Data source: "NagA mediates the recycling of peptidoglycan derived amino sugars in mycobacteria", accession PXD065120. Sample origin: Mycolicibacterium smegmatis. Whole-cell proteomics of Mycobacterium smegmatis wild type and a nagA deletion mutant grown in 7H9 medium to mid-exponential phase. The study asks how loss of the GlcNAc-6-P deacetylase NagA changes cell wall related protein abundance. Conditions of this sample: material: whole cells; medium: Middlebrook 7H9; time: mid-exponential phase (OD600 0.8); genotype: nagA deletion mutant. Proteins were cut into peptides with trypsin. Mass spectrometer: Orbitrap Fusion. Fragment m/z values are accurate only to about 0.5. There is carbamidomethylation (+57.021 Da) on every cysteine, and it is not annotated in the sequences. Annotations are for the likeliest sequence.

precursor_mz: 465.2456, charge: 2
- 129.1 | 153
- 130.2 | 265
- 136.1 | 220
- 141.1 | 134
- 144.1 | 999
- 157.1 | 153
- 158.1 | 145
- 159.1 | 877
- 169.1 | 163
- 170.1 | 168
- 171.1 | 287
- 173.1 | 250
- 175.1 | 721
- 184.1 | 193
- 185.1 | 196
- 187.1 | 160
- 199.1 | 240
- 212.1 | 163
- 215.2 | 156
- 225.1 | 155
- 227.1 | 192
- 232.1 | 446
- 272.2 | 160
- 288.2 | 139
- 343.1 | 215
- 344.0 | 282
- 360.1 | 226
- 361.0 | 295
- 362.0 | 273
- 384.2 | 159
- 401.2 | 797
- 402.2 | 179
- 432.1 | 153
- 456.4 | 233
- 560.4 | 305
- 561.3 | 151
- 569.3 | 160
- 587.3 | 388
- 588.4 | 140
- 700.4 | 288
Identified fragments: 175.1 [y1], 401.2 [y3], 587.3 [y4], 700.4 [y5], 343.1 [b3], 157.1 [y1-H2O], 384.2 [y3-NH3], 569.3 [y4-H2O], 212.1 [b2-H2O], 456.4 [precursor-H2O^2+], 159.1 [imm W], 402.2 [y3 iso1], 588.4 [y4 iso1]
Best candidate: QTLWPER
ID confidence: 0.95
Elemental formula: C42H64N12O12
Error: -0.0 ppm
Matched intensity: 41%
Backbone bonds with an ion: 4 of 6
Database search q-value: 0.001
Protein match: NAD(+) diphosphatase (MSMEG_1946, A0QTS4)
Residues: 188-194
Species: Mycolicibacterium smegmatis
Observed mass: 928.477 Da